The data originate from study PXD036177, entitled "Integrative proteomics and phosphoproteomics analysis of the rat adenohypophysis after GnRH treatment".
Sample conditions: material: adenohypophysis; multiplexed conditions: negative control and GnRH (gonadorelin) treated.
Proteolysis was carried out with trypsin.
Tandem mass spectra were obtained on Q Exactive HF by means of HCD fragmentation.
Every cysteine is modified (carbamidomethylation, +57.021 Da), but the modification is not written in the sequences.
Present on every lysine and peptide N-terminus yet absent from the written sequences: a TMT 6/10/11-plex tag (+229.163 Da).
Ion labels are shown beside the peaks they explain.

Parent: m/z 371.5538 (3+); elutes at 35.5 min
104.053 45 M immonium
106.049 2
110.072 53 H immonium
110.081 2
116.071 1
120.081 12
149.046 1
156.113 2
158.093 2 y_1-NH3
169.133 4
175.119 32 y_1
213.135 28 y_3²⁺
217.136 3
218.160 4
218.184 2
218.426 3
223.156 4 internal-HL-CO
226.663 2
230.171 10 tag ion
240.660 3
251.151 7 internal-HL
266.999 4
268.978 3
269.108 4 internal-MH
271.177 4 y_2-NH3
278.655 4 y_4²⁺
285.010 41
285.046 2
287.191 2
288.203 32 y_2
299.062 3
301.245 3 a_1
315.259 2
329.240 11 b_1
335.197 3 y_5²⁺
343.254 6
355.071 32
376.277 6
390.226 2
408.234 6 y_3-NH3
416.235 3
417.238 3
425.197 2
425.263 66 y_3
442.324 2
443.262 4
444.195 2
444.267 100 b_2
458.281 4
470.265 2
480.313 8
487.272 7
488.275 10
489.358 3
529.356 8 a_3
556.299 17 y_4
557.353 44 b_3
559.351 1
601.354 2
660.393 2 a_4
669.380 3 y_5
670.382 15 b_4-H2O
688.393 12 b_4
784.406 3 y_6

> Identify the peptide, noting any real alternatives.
{"VDLMHLR": 0.99}

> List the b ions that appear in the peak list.
b1, b2, b3 and b4.